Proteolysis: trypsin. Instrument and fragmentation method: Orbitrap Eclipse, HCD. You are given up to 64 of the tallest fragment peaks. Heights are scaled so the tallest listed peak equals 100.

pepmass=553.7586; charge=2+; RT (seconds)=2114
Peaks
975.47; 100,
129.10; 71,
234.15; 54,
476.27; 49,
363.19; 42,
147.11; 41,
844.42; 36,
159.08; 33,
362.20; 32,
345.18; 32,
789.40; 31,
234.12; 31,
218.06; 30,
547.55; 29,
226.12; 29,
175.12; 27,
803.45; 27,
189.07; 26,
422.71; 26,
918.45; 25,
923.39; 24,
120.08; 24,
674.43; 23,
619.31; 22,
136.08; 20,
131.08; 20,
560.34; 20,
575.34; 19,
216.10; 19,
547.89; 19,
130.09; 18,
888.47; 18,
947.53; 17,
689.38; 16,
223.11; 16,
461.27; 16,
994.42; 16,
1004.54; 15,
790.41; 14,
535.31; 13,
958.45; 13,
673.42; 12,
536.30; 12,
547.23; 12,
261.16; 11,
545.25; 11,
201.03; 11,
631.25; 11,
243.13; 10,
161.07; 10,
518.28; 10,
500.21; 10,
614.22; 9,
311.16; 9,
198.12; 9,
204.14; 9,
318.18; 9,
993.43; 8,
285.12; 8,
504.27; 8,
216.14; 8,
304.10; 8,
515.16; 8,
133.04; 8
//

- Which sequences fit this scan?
  MGDNNVIESK (0.99)

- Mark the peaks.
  [(129.10, "y1-H2O"), (130.09, "y1-NH3"), (147.11, "y1"), (161.07, "a2"), (189.07, "b2"), (216.14, "y2-H2O"), (234.15, "y2"), (304.10, "b3"), (345.18, "y3-H2O"), (363.19, "y3"), (476.27, "y4"), (515.16, "b5-NH3"), (545.25, "p-NH3²⁺"), (575.34, "y5"), (614.22, "b6-NH3"), (631.25, "b6"), (689.38, "y6"), (918.45, "y8"), (958.45, "y9-NH3"), (975.47, "y9")]
Probably co-isolated: TGGSEIVVTNK (2+), giving b2 159.08, b3 216.10, y2 261.16, y3 362.20, y4 461.27, y5 560.34, y6 673.42